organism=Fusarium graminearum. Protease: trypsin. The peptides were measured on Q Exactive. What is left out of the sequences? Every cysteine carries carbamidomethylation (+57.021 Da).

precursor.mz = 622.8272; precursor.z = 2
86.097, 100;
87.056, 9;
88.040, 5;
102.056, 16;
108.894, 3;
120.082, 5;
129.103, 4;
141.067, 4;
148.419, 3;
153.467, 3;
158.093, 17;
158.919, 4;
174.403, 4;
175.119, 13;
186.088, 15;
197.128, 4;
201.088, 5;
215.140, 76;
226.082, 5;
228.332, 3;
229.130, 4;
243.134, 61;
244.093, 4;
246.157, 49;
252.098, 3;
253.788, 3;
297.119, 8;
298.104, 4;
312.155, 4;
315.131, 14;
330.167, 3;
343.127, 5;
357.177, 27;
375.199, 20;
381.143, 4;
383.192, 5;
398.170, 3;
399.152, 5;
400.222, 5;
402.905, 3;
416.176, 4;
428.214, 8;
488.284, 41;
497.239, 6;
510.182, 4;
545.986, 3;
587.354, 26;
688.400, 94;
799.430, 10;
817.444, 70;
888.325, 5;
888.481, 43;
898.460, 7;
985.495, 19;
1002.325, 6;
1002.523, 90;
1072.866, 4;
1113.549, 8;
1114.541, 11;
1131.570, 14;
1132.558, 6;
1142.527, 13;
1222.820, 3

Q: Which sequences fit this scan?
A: LENAETVIEAR
Estimated probability: 99%

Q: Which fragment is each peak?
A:
- imm. L/I, 86.097
- imm. N, 87.056
- imm. E, 102.056
- y1-17, 158.093
- y1, 175.119
- int(NA), 186.088
- int(AE), 201.088
- a2, 215.140
- int(EN-18), 226.082
- y2-17, 229.130
- b2, 243.134
- int(EN), 244.093
- y2, 246.157
- int(ENA-18), 297.119
- int(ETV-18), 312.155
- int(ENA), 315.131
- int(ETV), 330.167
- b3, 357.177
- y3, 375.199
- y7-18(2+), 400.222
- int(NAET), 416.176
- b4, 428.214
- y4, 488.284
- y5, 587.354
- y6, 688.400
- y7-18, 799.430
- y7, 817.444
- y8, 888.481
- y9-17, 985.495
- y9, 1002.523
- y10-18, 1113.549
- y10-17, 1114.541
- y10, 1131.570

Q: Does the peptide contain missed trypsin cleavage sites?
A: None.

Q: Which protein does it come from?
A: Dehydrogenase FUB6 (FUG_LOCUS211466, A0A2H3GU77, Gibberella zeae), residues 316 to 326.

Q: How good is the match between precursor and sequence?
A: The calculated m/z comes out at 622.8277, for an error of -0.8 ppm.

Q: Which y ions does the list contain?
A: y1, y2, y3, y4, y5, y6, y7, y8, y9 and y10.